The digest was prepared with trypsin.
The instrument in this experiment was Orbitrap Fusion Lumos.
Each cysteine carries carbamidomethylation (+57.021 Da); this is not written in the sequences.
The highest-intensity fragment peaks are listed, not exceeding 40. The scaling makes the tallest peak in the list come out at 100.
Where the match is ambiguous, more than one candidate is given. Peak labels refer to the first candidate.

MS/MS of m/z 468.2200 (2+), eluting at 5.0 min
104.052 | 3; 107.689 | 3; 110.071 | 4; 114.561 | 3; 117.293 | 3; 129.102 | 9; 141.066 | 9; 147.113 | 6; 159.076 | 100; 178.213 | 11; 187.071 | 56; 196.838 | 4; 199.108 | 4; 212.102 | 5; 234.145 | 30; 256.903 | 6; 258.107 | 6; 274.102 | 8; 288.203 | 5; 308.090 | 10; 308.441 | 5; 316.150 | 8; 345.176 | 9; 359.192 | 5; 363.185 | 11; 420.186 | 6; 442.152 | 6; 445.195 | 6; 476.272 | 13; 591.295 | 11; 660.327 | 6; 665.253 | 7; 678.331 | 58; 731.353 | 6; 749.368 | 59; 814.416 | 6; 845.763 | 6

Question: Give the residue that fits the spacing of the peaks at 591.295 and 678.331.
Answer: Taking the difference yields 87.036, in agreement with serine (S), residue mass 87.032.

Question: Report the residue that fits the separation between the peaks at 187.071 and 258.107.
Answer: For a gap of 71.036, the match is alanine (A), with residue mass 71.037.

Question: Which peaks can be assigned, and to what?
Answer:
y(1): 147.113
y(2): 234.145
y(3): 363.185
y(4): 476.272
y(5): 591.295
y(6): 678.331
y(7): 749.368
b(2): 187.071
b(3): 258.107
y(1)-18: 129.102
y(3)-18: 345.176
y(6)-18: 660.327
y(7)-18: 731.353
b(5)-18: 442.152
a(2): 159.076
int(ASD): 274.102
int(SDL): 316.150
int(SDLE): 445.195

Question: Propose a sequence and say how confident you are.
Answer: DAASDLESK
Est. probability: 99%

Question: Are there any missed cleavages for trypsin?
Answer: None were missed.

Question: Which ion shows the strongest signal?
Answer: mz=159.076; ion=a(2); description=the first 2 residues (DA), charge 1+, minus CO

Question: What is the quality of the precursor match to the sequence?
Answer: Referenced to the computed m/z of 468.2195, the error is +1.2 ppm.